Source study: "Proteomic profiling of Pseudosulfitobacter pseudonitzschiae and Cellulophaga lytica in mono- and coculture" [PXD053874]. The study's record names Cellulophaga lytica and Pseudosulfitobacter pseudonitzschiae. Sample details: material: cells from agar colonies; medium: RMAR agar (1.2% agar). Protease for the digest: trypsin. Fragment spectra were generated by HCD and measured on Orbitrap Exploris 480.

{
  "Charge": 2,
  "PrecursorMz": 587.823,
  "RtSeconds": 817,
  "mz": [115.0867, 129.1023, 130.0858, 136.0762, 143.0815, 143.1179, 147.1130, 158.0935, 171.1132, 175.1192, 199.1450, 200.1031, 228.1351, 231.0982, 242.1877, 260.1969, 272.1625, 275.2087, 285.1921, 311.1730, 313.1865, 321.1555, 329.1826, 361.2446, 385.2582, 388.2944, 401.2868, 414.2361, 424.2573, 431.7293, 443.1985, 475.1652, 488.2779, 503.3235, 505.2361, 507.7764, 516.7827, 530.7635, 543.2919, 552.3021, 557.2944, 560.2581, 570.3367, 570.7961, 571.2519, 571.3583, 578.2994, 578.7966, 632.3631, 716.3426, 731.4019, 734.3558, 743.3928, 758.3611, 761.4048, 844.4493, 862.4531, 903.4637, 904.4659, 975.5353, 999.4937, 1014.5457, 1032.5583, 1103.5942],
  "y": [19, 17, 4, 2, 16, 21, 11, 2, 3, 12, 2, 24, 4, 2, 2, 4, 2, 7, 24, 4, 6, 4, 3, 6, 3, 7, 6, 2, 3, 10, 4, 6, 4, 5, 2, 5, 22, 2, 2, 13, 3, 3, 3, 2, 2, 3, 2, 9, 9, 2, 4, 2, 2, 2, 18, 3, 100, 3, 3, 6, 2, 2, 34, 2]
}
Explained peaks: 147.1130 y1 +K | 275.2087 y2 +K | 388.2944 y3 +L | 503.3235 y4 +D | 632.3631 y5 +E | 761.4048 y6 +E | 862.4531 y7 +T | 431.7293 y7^2 | 975.5353 y8 +I | 1032.5583 y9 +G | 516.7827 y9^2 | 1103.5942 y10 +A | 552.3021 y10^2 | 143.0815 b2 +AA | 200.1031 b3 +G | 313.1865 b4 +I | 414.2361 b5 +T | 129.1023 y1-H2O | 130.0858 y1-NH3 | 743.3928 y6-H2O | 844.4493 y7-H2O | 1014.5457 y9-H2O | 507.7764 y9-H2O^2 | 543.2919 y10-H2O^2 | 115.0867 a2 | 285.1921 a4 | 143.1179 internal GI-CO | 171.1132 internal GI | 231.0982 internal TE | 242.1877 internal LK | 272.1625 internal GIT | 475.1652 internal TEED
Best hit: AAGITEEDLKK
Conf.: 0.99
Modifications: none; Molecular formula: C50H87N13O19; Share of listed intensity explained: 78%; Backbone bonds with an ion: 10 of 10; Observed mass: 1173.631 Da; Stretches of unproven order: none